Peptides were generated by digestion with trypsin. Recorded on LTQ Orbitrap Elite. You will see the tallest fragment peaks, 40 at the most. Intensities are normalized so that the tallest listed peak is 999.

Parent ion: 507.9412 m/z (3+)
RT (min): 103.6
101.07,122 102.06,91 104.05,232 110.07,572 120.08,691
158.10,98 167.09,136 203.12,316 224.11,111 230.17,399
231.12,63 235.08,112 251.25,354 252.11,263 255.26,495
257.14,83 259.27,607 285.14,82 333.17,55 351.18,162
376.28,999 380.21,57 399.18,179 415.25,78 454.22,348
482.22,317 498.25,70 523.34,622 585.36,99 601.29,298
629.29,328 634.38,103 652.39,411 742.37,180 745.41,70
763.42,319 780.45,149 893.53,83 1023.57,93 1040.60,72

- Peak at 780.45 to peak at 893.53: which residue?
  The separation is 113.08, consistent with leucine or isoleucine (L/I) at residue mass 113.08.

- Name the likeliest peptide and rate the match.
  1. MVNHFIQEFK(+229.16) (confidence 99%)

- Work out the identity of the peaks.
  376.28,y1
523.34,y2
652.39,y3
780.45,y4
893.53,y5
1040.60,y6
231.12,b2
482.22,b4
629.29,b5
742.37,b6
634.38,y3-H2O
763.42,y4-NH3
1023.57,y6-NH3
203.12,a2
454.22,a4
601.29,a5
224.11,internal-NH-CO
252.11,internal-NH
257.14,internal-HF-CO
285.14,internal-HF
351.18,internal-VNH
399.18,internal-NHF
498.25,internal-VNHF
101.07,Q immonium
102.06,E immonium
104.05,M immonium
110.07,H immonium
120.08,F immonium
230.17,whole tag

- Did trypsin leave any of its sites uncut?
  Count: 0.